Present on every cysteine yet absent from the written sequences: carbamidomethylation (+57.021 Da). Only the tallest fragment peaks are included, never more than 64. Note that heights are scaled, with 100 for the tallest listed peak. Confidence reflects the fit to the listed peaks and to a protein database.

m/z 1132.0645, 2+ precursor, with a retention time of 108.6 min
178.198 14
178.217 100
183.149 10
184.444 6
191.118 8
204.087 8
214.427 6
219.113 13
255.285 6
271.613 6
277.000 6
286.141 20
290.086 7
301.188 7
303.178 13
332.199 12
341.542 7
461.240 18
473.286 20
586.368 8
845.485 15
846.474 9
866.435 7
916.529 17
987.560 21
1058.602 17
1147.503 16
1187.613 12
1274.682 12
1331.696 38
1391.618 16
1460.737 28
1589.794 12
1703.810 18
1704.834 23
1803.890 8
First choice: AFLEVNEEGSEAAASTAIGIAGR
Probability: 99%
Other possibilities: none
Modifications: none | Molecular formula: C96H155N27O36 | Error: +0.7 ppm | Explained intensity: 48% | Backbone bonds with an ion: 15 of 22 | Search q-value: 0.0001 | Source protein: Antithrombin-III (SERPINC1, A0N066) | Taxon: Macaca mulatta | Order not shown by the fragments: A1-F2, S10-E11, S15-A17, G19-I20, A21-R23
What each peak is: 191.118 (a2), 219.113 (b2), 303.178 (y3), 332.199 (b3), 461.240 (b4), 473.286 (y5), 586.368 (y6), 845.485 (y9), 916.529 (y10), 987.560 (y11), 1058.602 (y12), 1274.682 (y14), 1331.696 (y15), 1460.737 (y16), 1589.794 (y17), 1703.810 (y18)

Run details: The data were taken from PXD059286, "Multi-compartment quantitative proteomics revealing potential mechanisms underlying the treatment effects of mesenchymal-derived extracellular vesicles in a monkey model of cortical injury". Organism of origin: Macaca mulatta. Experimental condition: material: depleted plasma; health: cortical injury of primary motor cortex; time: 14 days after injury (before second infusion). Peptides were generated by digestion with trypsin. Fragmentation was carried out by HCD, with Orbitrap Fusion Lumos as the instrument.